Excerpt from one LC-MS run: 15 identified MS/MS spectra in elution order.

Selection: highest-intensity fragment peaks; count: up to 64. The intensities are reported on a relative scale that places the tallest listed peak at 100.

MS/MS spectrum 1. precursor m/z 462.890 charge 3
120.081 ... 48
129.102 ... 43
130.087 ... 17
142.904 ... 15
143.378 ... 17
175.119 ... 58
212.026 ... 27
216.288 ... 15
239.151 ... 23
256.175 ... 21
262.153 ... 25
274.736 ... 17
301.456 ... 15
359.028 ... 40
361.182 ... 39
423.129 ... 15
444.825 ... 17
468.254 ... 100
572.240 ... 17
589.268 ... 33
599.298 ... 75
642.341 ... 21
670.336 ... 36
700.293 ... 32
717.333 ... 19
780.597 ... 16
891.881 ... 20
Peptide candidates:
1. VRPDMAQNNADR (confidence 99%)
Elemental formula: C54H91N21O20S
Explained intensity: 64%
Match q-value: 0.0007
Order not fixed by the main ion series: V1-R2, P3-D4, A10-D11
Annotation: 120.081 b2-NH3++, 175.119 y1, 239.151 b2-NH3, 256.175 b2, 361.182 y3, 468.254 b4, 572.240 y5-NH3, 589.268 y5, 599.298 b5, 642.341 a6, 670.336 b6, 700.293 y6-NH3, 717.333 y6

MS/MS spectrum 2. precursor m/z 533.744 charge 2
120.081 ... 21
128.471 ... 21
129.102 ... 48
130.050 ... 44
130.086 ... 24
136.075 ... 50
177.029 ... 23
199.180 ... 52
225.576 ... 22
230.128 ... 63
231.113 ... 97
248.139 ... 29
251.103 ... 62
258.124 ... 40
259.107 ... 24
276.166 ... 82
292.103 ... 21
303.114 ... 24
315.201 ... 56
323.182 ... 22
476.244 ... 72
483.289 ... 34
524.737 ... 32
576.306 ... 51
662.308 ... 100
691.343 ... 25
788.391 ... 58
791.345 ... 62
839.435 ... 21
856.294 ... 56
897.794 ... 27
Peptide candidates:
1. QFEGEAETR (confidence 99%)
Elemental formula: C44H67N13O18
Explained intensity: 34%
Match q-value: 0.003
Order not fixed by the main ion series: Q1-F2, G4-E5, A6-E7, T8-R9
Annotation: 120.081 imm. F, 248.139 a2, 258.124 b2-H2O, 259.107 b2-NH3, 276.166 y2, 476.244 y4, 524.737 parent-H2O++, 662.308 y6, 791.345 y7

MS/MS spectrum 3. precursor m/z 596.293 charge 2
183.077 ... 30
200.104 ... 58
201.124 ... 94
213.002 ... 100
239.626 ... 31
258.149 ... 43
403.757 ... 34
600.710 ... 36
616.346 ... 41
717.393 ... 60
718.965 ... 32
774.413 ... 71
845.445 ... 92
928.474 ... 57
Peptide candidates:
1. AQM[Oxidation]AGTGVEVGR (confidence 90%)
Elemental formula: C47H82N16O18S
Explained intensity: 51%
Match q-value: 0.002
Order not fixed by the main ion series: A1-Q2, G7-R12
Annotation: 183.077 b2-NH3, 200.104 b2, 258.149 TGV internal, 616.346 y6, 717.393 y7, 774.413 y8, 845.445 y9

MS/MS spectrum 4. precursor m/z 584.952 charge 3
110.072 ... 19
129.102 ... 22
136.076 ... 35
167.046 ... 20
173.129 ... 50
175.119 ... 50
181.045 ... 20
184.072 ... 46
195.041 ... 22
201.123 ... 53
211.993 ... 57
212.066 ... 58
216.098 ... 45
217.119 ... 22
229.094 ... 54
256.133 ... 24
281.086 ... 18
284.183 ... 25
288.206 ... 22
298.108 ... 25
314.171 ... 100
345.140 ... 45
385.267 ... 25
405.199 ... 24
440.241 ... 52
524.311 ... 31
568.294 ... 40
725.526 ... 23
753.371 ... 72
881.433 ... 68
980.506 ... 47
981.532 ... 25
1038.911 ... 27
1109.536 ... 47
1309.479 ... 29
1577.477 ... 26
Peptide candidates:
1. NNSLSQEVQNAQHQR (confidence 99%)
Elemental formula: C69H113N27O27
Explained intensity: 40%
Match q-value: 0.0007
Order not fixed by the main ion series: S3-Q6, N10-A11, H13-Q14
Annotation: 110.072 imm. H, 175.119 y1, 212.066 b2-NH3, 229.094 b2, 345.140 SQE internal, 440.241 y3, 568.294 y4, 753.371 y6, 881.433 y7, 980.506 y8, 1109.536 y9

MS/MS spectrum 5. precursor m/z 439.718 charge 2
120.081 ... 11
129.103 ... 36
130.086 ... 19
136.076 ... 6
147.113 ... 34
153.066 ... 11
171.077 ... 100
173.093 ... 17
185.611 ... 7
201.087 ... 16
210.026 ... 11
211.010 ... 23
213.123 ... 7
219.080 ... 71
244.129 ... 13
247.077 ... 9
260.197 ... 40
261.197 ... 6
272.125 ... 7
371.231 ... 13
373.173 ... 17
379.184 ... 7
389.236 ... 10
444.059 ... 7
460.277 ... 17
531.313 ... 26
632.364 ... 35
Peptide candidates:
1. DMTAAELK (confidence 99%)
Elemental formula: C36H63N9O14S
Explained intensity: 66%
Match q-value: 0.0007
Order not fixed by the main ion series: D1-M2
Annotation: 129.103 y1-H2O, 130.086 y1-NH3, 147.113 y1, 173.093 TA internal, 201.087 AE internal, 219.080 a2, 244.129 TAA internal, 247.077 b2, 260.197 y2, 272.125 AAE internal, 371.231 y3-H2O, 373.173 TAAE internal, 389.236 y3, 460.277 y4, 531.313 y5, 632.364 y6

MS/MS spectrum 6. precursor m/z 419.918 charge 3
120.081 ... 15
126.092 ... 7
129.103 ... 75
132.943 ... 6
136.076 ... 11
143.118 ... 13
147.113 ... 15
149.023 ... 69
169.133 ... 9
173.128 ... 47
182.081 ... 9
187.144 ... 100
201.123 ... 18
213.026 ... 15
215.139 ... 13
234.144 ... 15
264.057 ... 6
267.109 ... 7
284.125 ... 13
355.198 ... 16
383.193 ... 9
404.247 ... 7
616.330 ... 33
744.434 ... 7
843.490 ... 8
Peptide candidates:
1. TLSIVKPDAVSK (confidence 99%)
Elemental formula: C56H100N14O18
Explained intensity: 54%
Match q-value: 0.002
Order not fixed by the main ion series: T1-L2, S3-I4, P7-D8, A9-V10
Annotation: 129.103 y1-H2O, 147.113 y1, 187.144 a2, 215.139 b2, 234.144 y2, 284.125 PDA internal, 383.193 PDAV internal, 404.247 y4, 616.330 y6, 744.434 y7, 843.490 y8

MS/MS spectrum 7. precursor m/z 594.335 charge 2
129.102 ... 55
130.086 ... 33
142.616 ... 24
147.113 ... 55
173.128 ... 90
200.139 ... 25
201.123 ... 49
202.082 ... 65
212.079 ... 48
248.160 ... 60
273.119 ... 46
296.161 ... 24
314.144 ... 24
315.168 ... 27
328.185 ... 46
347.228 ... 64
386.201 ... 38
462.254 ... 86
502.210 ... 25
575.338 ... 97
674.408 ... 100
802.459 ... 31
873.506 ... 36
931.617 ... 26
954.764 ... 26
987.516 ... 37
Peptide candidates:
1. LSNAQVIDVTK (confidence 99%)
Elemental formula: C51H90N14O18
Explained intensity: 81%
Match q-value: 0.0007
Order not fixed by the main ion series: L1-S2
Annotation: 129.102 y1-H2O, 130.086 y1-NH3, 147.113 y1, 173.128 a2, 201.123 b2, 202.082 SN internal, 248.160 y2, 273.119 SNA internal, 314.144 NAQ internal, 315.168 b3, 328.185 VID internal, 347.228 y3, 386.201 b4, 462.254 y4, 575.338 y5, 674.408 y6, 802.459 y7, 873.506 y8

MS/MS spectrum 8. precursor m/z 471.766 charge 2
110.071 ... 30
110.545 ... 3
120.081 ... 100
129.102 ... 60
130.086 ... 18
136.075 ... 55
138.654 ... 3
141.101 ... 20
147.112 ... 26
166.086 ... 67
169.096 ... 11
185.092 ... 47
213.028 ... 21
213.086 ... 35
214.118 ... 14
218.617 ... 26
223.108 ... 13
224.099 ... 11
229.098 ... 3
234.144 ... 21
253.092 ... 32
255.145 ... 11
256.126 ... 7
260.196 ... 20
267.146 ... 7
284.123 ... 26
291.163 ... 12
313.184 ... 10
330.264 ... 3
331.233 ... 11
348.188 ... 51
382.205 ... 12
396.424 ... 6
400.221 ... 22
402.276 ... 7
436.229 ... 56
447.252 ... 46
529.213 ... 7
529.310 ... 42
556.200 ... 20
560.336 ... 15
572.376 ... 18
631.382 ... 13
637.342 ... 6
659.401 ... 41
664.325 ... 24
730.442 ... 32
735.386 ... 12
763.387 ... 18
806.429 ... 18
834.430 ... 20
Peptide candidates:
1. DPASVAAAIK (confidence 99%)
Elemental formula: C41H71N11O14
Explained intensity: 30%
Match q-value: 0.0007
Order not fixed by the main ion series: D1-P2, V5-A7
Annotation: 129.102 y1-H2O, 130.086 y1-NH3, 147.112 y1, 185.092 a2, 213.086 b2, 214.118 AAA internal, 256.126 a3, 260.196 y2, 284.123 b3, 313.184 VAAA internal, 331.233 y3, 572.376 y6, 659.401 y7, 730.442 y8

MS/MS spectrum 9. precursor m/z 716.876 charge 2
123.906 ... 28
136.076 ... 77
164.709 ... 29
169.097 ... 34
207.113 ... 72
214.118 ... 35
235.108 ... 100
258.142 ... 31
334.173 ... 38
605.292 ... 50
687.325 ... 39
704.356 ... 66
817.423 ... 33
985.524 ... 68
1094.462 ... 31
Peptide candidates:
1. YAVNPAIVGNSAEK (confidence 90%)
Elemental formula: C63H101N17O21
Explained intensity: 83%
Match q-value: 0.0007
Order not fixed by the main ion series: Y1-A2, P5-I7, G9-K14
Annotation: 136.076 imm. Y, 169.097 PA internal, 207.113 a2, 214.118 VN internal, 235.108 b2, 258.142 y2-H2O, 334.173 b3, 605.292 y6, 687.325 y7-NH3, 704.356 y7, 985.524 y10

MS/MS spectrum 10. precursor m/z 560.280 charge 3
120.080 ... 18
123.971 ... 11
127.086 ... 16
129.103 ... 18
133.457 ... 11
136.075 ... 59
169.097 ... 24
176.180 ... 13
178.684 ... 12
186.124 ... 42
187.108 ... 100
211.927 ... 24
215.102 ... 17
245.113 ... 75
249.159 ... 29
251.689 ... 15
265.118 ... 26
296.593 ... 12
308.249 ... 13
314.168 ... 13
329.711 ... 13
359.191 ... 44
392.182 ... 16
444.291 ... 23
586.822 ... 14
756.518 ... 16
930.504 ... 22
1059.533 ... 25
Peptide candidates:
1. DVEYIEDDKQGVIR (confidence 90%)
Elemental formula: C72H115N19O27
Explained intensity: 38%
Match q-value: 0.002
Order not fixed by the main ion series: D1-V2, E3-Y4, D7-Q10, G11-R14
Annotation: 136.075 imm. Y, 187.108 a2, 215.102 b2, 392.182 VEY internal, 444.291 y4, 586.822 y10++, 930.504 y8, 1059.533 y9

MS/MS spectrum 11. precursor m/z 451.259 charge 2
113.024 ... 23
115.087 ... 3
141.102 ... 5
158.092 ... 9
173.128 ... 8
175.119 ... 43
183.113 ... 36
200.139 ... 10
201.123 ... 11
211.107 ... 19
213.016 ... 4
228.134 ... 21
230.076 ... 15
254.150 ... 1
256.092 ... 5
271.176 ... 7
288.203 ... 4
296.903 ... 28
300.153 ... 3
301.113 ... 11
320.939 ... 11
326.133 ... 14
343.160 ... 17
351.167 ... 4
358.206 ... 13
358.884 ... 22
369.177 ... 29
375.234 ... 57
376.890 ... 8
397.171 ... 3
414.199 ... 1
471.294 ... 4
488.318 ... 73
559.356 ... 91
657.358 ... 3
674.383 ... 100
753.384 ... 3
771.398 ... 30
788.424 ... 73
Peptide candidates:
1. LNDALSLR (confidence 99%)
Elemental formula: C38H68N12O13
Explained intensity: 82%
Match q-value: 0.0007
Order not fixed by the main ion series: none
Annotation: 158.092 y1-NH3, 173.128 LS-CO internal, 175.119 y1, 183.113 LS-H2O internal, 200.139 a2, 201.123 LS internal, 211.107 b2-NH3, 228.134 b2, 230.076 ND internal, 271.176 y2-NH3, 288.203 y2, 300.153 DAL internal, 301.113 NDA internal, 326.133 b3-NH3, 343.160 b3, 358.206 y3-NH3, 375.234 y3, 397.171 b4-NH3, 414.199 b4, 471.294 y4-NH3, 488.318 y4, 559.356 y5, 657.358 y6-NH3, 674.383 y6, 771.398 y7-NH3, 788.424 y7

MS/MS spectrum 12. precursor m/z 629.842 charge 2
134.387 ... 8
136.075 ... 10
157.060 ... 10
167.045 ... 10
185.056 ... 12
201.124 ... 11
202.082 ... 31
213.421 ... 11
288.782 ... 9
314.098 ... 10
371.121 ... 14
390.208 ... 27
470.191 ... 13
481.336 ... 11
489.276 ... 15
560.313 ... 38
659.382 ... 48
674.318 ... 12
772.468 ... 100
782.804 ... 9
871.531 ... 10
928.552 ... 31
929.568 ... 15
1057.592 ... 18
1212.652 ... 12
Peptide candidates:
1. SNEGVIVAVGTGR (confidence 99%)
Elemental formula: C52H91N17O19
Explained intensity: 74%
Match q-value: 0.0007
Order not fixed by the main ion series: S1-N2, G10-R13
Annotation: 185.056 b2-NH3, 202.082 b2, 314.098 b3-NH3, 371.121 b4-NH3, 390.208 y4, 470.191 b5-NH3, 489.276 y5, 560.313 y6, 659.382 y7, 772.468 y8, 871.531 y9, 928.552 y10, 1057.592 y11

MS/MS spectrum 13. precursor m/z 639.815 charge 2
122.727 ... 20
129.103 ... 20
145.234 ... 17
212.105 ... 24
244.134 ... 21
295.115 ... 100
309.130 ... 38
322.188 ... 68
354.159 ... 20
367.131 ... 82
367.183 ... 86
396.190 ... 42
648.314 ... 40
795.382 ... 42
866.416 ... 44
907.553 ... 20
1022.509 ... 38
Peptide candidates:
1. QQGVAFPNDFR (confidence 99%)
Elemental formula: C57H83N17O17
Explained intensity: 38%
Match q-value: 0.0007
Order not fixed by the main ion series: G3-V4, P7-D9, F10-R11
Annotation: 322.188 y2, 396.190 b4-NH3, 648.314 y5, 795.382 y6, 866.416 y7, 1022.509 y9

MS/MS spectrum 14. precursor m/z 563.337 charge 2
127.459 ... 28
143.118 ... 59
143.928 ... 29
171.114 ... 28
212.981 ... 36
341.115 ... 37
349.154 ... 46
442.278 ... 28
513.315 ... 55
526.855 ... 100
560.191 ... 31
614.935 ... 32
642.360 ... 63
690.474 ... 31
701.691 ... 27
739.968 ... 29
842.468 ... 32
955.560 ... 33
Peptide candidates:
1. AVLSLEAPIGR (confidence 99%)
Elemental formula: C50H88N14O15
Explained intensity: 41%
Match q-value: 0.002
Order not fixed by the main ion series: A1-V2, S4-L5, P8-R11
Annotation: 143.118 a2, 171.114 b2, 442.278 y4, 513.315 y5, 642.360 y6, 842.468 y8, 955.560 y9

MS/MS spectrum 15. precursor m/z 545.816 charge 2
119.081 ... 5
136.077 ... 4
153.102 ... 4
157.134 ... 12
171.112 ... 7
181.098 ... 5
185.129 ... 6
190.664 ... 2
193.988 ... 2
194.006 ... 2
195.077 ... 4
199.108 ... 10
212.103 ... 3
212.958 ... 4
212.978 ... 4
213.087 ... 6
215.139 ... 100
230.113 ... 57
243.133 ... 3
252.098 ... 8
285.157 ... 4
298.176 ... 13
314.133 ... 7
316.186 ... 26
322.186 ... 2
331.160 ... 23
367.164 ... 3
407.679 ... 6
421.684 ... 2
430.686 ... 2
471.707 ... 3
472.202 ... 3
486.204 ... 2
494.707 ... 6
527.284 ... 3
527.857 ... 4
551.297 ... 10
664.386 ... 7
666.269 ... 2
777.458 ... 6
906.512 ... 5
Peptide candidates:
1. ALELIGVGYR (confidence 90%)
Elemental formula: C50H83N13O14
Explained intensity: 13%
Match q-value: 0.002
Order not fixed by the main ion series: A1-L2, G6-R10
Annotation: 136.077 imm. Y, 157.134 a2, 185.129 b2, 551.297 y5, 664.386 y6, 777.458 y7, 906.512 y8

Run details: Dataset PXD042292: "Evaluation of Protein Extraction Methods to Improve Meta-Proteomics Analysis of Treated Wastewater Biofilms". The proteins underwent trypsin digestion. Mass spectrometer: Q Exactive HF.